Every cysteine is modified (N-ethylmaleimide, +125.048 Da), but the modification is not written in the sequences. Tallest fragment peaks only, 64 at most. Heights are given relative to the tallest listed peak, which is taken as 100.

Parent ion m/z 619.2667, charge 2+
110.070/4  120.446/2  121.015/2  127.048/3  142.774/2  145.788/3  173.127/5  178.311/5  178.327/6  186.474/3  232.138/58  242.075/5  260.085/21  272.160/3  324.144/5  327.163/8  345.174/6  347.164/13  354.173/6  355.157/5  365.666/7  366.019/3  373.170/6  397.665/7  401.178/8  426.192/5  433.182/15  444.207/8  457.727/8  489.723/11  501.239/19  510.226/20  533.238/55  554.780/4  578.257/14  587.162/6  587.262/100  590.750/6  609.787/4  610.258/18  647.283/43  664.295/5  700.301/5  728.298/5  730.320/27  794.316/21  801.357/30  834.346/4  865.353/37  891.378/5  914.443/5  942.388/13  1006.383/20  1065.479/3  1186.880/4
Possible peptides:
- GDSLAM[Oxidation]HYDGR (99%)
Molecular formula: C50H76N16O19S; Calculated monoisotopic mass: 1236.5193 Da; Error: -0.4 ppm; Explained intensity: 86%; Bond coverage: 9 of 10; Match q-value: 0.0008
Peak identities:
* 232.138 = y2
* 347.164 = y3
* 510.226 = y4
* 647.283 = y5
* 324.144 = y5++
* 794.316 = y6
* 397.665 = y6++
* 865.353 = y7
* 433.182 = y7++
* 489.723 = y8++
* 1065.479 = y9
* 533.238 = y9++
* 590.750 = y10++
* 260.085 = b3
* 373.170 = b4
* 444.207 = b5
* 728.298 = b7
* 1006.383 = b9
* 730.320 = y6-CH4SO
* 365.666 = y6-CH4SO++
* 801.357 = y7-CH4SO
* 914.443 = y8-CH4SO
* 457.727 = y8-CH4SO++
* 501.239 = y9-CH4SO++
* 242.075 = b3-H2O
* 355.157 = b4-H2O
* 426.192 = b5-H2O
* 664.295 = b7-CH4SO
* 942.388 = b9-CH4SO
* 345.174 = a4
* 700.301 = a7
* 587.262 = prec-CH4SO++
* 610.258 = prec-H2O++
* 272.160 = internal-SLA
* 110.070 = Imm-H

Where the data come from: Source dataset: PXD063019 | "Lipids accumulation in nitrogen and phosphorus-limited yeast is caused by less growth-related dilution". The study's record names Yarrowia lipolytica and Rhodotorula toruloides. Sample conditions: strain: IFO0880; material: cells; method: label-free data-dependent acquisition, Orbitrap Fusion Lumos. Protease: trypsin. Fragmentation = HCD.